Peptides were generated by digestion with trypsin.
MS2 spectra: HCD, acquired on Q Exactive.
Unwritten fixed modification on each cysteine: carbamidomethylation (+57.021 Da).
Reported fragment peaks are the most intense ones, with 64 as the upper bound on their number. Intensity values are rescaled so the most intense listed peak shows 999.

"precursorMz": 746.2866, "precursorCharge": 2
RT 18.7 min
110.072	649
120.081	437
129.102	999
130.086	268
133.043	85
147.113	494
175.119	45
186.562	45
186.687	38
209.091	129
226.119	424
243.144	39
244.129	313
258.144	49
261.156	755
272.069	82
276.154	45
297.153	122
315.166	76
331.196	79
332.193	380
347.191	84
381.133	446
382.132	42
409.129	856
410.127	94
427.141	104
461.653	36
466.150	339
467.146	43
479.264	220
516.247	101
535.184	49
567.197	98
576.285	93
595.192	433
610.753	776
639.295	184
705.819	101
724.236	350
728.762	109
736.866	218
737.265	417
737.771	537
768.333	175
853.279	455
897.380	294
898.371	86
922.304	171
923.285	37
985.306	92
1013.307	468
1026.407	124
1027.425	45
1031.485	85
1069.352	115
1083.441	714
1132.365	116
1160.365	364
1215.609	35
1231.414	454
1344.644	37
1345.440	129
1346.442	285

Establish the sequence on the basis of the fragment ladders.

The precursor has m/z 746.2866 and charge 2+, which gives a neutral mass of 1490.559 Da.

y-ion series, C-terminus onward, starting at 19.018 (water plus a proton):
y1 147.113: +128.095 = K
y2 261.156: +114.043 = N
y3 332.193: +71.037 = A
y4 479.264: +147.071 = F
y5 639.295: +160.031 = C(+57.02)
y6 768.333: +129.038 = E
y7 897.380: +129.047 = E
y ion 1083.441: +186.061 = tentatively W, or A + D, or E + G, order unknown
Step from the final y ion to the whole peptide (MH+): 408.12 = unidentified residues

The b series is read from the N-terminus and starts from a proton (1.007):
b ion 272.069: +271.062 = unidentified residues
b ion 409.129: +137.060 = H
b ion 466.150: +57.021 = G
b ion 595.192: +129.042 = E
b ion 724.236: +129.044 = E
b ion 853.279: +129.043 = E
b ion 1013.307: +160.028 = C(+57.02)
b ion 1231.414: +218.107 = tentatively A + F, order unknown
Mass difference, last b ion to MH+ minus H2O: 242.14 = tentatively E + L/I, or K + N, order unknown

Result: [271.062 Da]HGEEECFANK, incomplete where a mass is shown.

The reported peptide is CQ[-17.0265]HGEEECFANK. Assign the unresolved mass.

- C[+57.0215]Q[-17.0265]: calculated 271.063, observed 271.062
Peptide mass: 1490.555 Da (calculated).

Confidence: 0.90
Fragment annotation: Imm-H (110.07); Imm-F (120.08); y1-H2O (129.10); y1-NH3 (130.09); a1 (133.04); y1 (147.11); y2-H2O (243.14); y2-NH3 (244.13); y2 (261.16); b2 (272.07); y3-NH3 (315.17); y3 (332.19); a3 (381.13); b3 (409.13); b7^2+ (427.14); b4 (466.15); y4 (479.26); a5 (567.20); b5 (595.19); y10^2+ (610.75); y5 (639.30); b6 (724.24); prec-NH3^2+ (737.77); y6 (768.33); b7 (853.28); y7 (897.38); b8 (1013.31); y9 (1083.44); b10 (1231.41)